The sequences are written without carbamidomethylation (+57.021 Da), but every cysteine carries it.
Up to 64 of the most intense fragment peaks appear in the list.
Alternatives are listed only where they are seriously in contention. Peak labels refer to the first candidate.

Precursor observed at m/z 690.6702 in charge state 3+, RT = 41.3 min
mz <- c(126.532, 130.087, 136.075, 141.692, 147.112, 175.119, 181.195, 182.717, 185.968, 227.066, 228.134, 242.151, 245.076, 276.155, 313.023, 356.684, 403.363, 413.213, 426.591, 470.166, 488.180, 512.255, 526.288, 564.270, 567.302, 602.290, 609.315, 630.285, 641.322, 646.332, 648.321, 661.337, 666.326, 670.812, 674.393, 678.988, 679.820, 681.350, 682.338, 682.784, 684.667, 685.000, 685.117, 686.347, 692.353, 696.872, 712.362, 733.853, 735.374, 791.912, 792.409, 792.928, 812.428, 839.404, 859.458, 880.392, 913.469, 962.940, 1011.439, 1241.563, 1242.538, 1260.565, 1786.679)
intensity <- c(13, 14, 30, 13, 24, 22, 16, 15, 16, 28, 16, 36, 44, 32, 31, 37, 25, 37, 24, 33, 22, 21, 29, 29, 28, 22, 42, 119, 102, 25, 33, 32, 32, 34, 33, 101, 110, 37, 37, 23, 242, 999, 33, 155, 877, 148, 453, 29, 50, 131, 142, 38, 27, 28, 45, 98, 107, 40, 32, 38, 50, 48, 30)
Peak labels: {"147.112": "y1", "276.155": "y2", "413.213": "y3", "641.322": "y5", "712.362": "y6", "356.684": "y6^2", "564.270": "y10^2", "735.374": "y13^2", "791.912": "y14^2", "913.469": "y16^2", "245.076": "b2", "488.180": "b4", "630.285": "b11^2", "679.820": "b12^2", "130.087": "y1-NH3", "648.321": "y12-H2O^2", "227.066": "b2-H2O", "470.166": "b4-H2O", "839.404": "b7-NH3", "1241.563": "b11-H2O", "1242.538": "b11-NH3", "670.812": "b12-H2O^2", "684.667": "p-H2O^3", "792.409": "y14^2 iso1"}
Best candidate: EDGWIRVSSDNVADLHEK
Reliability: near certain
Molecular formula: C88H136N26O32 | Calculated monoisotopic mass: 2068.9814 Da | Explained intensity: 37% | Bond coverage: 10 of 17

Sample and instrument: The sample was obtained from Homo sapiens. Proteins were cut into peptides with trypsin. MS2 fragmentation method: HCD.